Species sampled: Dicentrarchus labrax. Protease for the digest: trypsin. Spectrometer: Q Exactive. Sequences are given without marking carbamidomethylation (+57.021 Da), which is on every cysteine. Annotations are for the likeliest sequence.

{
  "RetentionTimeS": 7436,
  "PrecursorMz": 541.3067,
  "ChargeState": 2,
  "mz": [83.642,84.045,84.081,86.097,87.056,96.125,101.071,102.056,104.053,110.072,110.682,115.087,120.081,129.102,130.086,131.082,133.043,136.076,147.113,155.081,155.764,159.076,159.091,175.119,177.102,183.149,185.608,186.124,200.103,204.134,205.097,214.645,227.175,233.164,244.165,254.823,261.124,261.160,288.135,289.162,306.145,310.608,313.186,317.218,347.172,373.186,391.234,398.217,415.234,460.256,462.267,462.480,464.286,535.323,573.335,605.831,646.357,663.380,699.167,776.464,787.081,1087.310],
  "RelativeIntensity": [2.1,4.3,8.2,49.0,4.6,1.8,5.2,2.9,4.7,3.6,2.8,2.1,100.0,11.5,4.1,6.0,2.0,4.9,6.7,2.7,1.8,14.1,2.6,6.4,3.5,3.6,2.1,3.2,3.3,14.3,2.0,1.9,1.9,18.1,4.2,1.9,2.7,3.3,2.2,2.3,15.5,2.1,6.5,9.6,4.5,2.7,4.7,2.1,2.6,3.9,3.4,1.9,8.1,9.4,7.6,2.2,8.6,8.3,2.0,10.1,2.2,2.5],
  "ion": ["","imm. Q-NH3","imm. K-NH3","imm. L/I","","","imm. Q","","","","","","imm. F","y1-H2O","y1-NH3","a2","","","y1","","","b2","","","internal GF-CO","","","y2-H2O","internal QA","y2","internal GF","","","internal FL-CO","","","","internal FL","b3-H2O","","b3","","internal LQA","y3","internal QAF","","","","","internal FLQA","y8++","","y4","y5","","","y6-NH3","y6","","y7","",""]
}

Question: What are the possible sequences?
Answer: TGFLQAFLGK (prob. 99%)

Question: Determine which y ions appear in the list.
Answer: y1, y2, y3, y4, y5, y6, y7 and y8.

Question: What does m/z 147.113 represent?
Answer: The signal at m/z 147.113 corresponds to y1, namely the last residue (K), charge 1+.